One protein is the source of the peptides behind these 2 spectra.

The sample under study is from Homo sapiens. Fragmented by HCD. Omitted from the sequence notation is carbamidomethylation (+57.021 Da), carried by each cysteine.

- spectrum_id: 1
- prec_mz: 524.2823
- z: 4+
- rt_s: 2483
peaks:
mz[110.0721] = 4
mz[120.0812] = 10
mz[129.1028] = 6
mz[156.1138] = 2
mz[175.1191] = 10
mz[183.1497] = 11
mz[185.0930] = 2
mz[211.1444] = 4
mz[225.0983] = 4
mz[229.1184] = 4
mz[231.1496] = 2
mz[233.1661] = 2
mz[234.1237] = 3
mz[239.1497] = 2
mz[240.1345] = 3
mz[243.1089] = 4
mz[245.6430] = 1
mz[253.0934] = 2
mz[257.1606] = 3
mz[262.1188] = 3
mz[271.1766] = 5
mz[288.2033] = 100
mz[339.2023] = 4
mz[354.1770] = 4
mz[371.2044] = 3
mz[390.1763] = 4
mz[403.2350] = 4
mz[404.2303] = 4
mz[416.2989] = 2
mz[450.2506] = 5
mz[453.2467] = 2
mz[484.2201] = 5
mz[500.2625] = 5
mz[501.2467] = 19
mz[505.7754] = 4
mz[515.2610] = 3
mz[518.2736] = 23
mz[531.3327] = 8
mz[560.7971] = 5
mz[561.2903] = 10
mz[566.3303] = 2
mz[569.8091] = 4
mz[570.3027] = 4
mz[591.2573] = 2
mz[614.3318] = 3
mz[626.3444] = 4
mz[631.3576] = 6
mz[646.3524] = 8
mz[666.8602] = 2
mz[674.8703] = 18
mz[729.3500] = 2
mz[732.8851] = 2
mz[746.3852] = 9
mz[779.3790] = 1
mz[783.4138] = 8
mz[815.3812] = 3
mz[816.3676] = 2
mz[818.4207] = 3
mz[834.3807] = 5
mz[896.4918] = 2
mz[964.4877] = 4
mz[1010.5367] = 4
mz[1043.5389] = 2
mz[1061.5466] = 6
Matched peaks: 175.1191 y1 +R, 288.2033 y2 +L, 403.2350 y3 +D, 646.3524 y5 +DK, 783.4138 y6 +H, 896.4918 y7 +L, 1010.5367 y8 +N, 505.7754 y8^2, 569.8091 y9^2 +Q, 626.3444 y10^2 +L, 674.8703 y11^2 +P, 450.2506 y11^3, 257.1606 b2 +KQ, 371.2044 b3 +N, 518.2736 b4 +F, 631.3576 b5 +I, 746.3852 b6 +D, 271.1766 y2-NH3, 560.7971 y9-H2O^2, 561.2903 y9-NH3^2, 239.1497 b2-H2O, 240.1345 b2-NH3, 354.1770 b3-NH3, 500.2625 b4-H2O, 501.2467 b4-NH3, 614.3318 b5-NH3, 729.3500 b6-NH3, 183.1497 PL-CO internal, 211.1444 PL internal, 225.0983 HD-CO internal, 229.1184 ID internal, 234.1237 NF-CO internal, 243.1089 QN internal, 253.0934 HD internal, 262.1188 NF internal, 339.2023 PLQ internal, 390.1763 QNF internal, 453.2467 PLQN internal, 566.3303 PLQNL internal, 110.0721 H immonium, 120.0812 F immonium
Candidate: KQNFIDPLQNLHDKDLR
Reliability: 99%
Competing matches: none close

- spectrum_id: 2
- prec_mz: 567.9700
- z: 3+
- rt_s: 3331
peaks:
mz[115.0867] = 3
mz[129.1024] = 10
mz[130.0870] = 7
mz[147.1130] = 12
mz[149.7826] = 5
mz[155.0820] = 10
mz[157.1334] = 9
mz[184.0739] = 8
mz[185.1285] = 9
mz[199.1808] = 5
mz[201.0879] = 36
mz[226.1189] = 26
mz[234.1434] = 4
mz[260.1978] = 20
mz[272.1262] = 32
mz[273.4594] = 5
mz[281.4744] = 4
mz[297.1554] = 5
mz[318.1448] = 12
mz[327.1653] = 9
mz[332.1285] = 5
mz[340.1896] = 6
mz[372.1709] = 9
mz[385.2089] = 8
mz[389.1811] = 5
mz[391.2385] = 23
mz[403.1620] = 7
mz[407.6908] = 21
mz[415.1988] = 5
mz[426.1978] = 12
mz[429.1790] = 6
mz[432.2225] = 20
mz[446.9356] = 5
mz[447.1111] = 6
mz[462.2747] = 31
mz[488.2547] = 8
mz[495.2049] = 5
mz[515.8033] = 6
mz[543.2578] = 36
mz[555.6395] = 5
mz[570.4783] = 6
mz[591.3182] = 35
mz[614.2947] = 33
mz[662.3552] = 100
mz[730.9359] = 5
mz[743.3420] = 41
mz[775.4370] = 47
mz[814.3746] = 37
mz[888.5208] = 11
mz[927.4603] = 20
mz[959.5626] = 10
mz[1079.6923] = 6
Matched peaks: 147.1130 y1 +K, 260.1978 y2 +L, 391.2385 y3 +M, 462.2747 y4 +A, 591.3182 y5 +E, 662.3552 y6 +A, 775.4370 y7 +L, 888.5208 y8 +L, 959.5626 y9 +A, 155.0820 b2 +PG, 318.1448 b3 +Y, 415.1988 b4 +P, 543.2578 b5 +Q, 614.2947 b6 +A, 743.3420 b7 +E, 814.3746 b8 +A, 927.4603 b9 +L, 129.1024 y1-H2O, 130.0870 y1-NH3, 157.1334 AL-CO internal, 185.1285 AL internal, 201.0879 AE internal, 226.1189 PQ internal, 272.1262 AEA internal, 297.1554 PQA internal, 332.1285 EAM internal, 385.2089 AEAL internal, 389.1811 YPQ internal, 426.1978 PQAE internal
Candidate: PGYPQAEALLAEAMLK
Reliability: 99%
Competing matches: none close

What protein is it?
Endophilin-A1 (SH3GL2, Q99962).

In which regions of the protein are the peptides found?
PGYPQAEALLAEAMLK (84-99), KQNFIDPLQNLHDKDLR (136-152).

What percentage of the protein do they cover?
Residue count: 33 covered of 352 total (9%).